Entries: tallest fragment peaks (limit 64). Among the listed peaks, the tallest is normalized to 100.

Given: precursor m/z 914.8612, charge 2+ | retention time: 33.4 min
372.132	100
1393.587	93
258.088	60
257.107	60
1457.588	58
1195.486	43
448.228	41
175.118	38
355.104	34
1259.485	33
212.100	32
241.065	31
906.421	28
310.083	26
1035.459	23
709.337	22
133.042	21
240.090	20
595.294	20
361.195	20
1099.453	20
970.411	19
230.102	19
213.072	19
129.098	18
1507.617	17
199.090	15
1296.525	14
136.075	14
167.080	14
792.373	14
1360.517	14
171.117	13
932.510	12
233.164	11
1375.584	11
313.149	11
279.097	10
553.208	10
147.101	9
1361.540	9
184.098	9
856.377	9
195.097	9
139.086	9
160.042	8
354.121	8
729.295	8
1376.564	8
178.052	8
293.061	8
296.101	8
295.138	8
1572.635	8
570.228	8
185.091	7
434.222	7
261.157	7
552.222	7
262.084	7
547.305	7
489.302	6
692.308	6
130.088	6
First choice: C[Carbamidomethyl]PNPTC[Carbamidomethyl]ENM[Oxidation]NFSWR (confidence 99%)
Calculated monoisotopic mass: 1827.7127 Da; Precursor mass error: -2.7 ppm; Cleavages seen: 12 of 13; Residues whose order the peaks leave open: C1-P2
Peak annotations: 133.042 a1 | 175.118 y1 | 212.100 int. PN | 258.088 b2 | 262.084 int. TC[Carbamidomethyl] | 295.138 int. NPT-H2O | 313.149 int. NPT | 354.121 b3-H2O | 355.104 b3-NH3 | 361.195 y2 | 372.132 b3 | 448.228 y3 | 552.222 b5-H2O | 553.208 b5-NH3 | 570.228 b5 | 595.294 y4 | 692.308 y5-NH3 | 709.337 y5 | 729.295 y11(2+) | 792.373 y6-CH4SO | 856.377 y6 | 906.421 y7-CH4SO | 970.411 y7 | 1035.459 y8-CH4SO | 1099.453 y8 | 1195.486 y9-CH4SO | 1259.485 y9 | 1360.517 y10 | 1393.587 y11-CH4SO | 1457.588 y11

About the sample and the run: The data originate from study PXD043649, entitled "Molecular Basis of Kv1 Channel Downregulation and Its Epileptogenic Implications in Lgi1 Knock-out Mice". The biological source of the sample is Mus musculus. Sample conditions: extract: anti-Kv1.2 immunoprecipitate (CHAPS-solubilised). Cleaved with trypsin. What were the spectra measured on? Q Exactive.